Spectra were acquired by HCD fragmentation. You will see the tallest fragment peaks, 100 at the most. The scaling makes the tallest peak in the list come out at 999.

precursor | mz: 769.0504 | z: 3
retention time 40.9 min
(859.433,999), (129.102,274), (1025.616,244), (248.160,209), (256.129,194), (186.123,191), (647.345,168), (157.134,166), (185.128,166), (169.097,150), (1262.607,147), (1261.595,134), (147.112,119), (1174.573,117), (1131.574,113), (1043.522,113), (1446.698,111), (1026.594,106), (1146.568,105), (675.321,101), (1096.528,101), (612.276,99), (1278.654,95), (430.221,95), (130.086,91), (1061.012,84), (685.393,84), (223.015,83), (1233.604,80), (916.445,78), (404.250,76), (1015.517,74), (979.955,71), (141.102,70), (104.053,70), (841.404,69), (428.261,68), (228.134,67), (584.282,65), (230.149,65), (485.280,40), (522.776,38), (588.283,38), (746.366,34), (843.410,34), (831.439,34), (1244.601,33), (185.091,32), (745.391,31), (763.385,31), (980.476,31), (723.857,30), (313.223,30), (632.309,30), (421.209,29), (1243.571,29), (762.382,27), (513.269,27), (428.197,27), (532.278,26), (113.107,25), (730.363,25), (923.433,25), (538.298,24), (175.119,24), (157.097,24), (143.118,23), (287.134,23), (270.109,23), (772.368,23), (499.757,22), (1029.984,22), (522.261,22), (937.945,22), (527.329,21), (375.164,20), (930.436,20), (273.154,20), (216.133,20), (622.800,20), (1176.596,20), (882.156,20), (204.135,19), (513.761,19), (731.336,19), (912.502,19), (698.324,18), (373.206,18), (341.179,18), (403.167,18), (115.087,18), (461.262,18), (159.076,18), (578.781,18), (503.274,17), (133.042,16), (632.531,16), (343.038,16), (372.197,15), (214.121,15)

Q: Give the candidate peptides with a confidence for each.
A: IASGRPYNPSMSKPDGWGVTKG (firm)

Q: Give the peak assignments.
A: 104.05 imm M | 129.10 internal-GV-28 | 157.10 internal-GV | 157.13 a2 | 159.08 internal-AS | 185.09 internal-PS | 185.13 b2 | 186.12 y2-18 | 204.14 y2 | 216.13 internal-SK | 230.15 internal-TK | 270.11 internal-PDG | 341.18 internal-KPD | 372.20 internal-ASGR | 373.21 b7^2 | 375.16 internal-PYN | 404.25 y4 | 430.22 b8^2 | 485.28 b5 | 513.27 b10-18^2 | 513.76 b10-17^2 | 522.26 b10^2 | 522.78 y10^2 | 578.78 b11-18^2 | 612.28 internal-PDGWGV | 622.80 b12-17^2 | 647.35 y6 | 675.32 y13^2 | 723.86 y14^2 | 745.39 b7 | 763.39 parent-17^3 | 772.37 y15-17^2 | 831.44 a8 | 859.43 b8 | 916.45 y9 | 980.48 y18-17^2 | 1043.52 b10 | 1061.01 y20^2 | 1096.53 y21^2 | 1131.57 y11 | 1146.57 a11 | 1174.57 b11 | 1233.60 a12 | 1243.57 b12-18 | 1244.60 y12-18 | 1261.60 b12 | 1262.61 y12 | 1446.70 y14

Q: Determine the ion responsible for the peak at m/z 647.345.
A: m/z 647.345 corresponds to y6, i.e. the last 6 residues (WGVTKG), charge 1+.